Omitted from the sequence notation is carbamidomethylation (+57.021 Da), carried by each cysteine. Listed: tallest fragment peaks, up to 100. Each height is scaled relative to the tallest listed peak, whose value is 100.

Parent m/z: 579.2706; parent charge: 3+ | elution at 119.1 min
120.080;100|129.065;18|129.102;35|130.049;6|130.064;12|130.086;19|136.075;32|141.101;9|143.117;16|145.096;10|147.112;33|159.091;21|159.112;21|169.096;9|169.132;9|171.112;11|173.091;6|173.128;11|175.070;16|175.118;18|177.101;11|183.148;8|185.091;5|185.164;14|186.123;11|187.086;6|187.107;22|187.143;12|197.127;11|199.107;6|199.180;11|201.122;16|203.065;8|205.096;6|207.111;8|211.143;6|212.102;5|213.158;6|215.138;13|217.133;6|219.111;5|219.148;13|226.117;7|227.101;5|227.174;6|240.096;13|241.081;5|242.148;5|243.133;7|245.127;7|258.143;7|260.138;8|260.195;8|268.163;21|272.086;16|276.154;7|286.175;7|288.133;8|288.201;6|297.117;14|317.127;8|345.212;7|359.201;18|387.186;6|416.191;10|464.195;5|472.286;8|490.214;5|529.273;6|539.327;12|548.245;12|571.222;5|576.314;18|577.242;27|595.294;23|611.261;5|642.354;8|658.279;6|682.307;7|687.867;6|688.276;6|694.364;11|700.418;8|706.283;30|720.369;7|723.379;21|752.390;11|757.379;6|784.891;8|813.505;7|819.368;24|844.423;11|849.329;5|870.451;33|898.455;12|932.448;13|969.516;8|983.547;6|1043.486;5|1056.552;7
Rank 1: DSSVTWQLLEGDEEK
Estimated probability: 0.99
Chemical formula: C74H114N18O30
Mass error: -2.8 ppm
Share of listed intensity explained: 25%
Bond coverage: 8 of 14
Organism: Sparus aurata
Interpreted peaks:
ion	m/z
y1	147.112
y2	276.154
y5	577.242
y6	706.283
y7	819.368
y8	932.448
b2	203.065
b5	490.214
y1-H2O	129.102
y1-NH3	130.086
y2-H2O	258.143
y3-H2O	387.186
y6-H2O	688.276
y9-NH3	1043.486
b3-H2O	272.086
b6-H2O	658.279
a2	175.070
int. TWQ	416.191
int. TWQL	529.273
imm W	159.091

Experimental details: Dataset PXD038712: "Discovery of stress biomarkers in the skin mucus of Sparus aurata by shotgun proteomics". In terms of species, the sample is from Sparus aurata. Sample details: material: skin mucus; treatment: hypoxia. Proteolysis: trypsin. The data come from Q Exactive.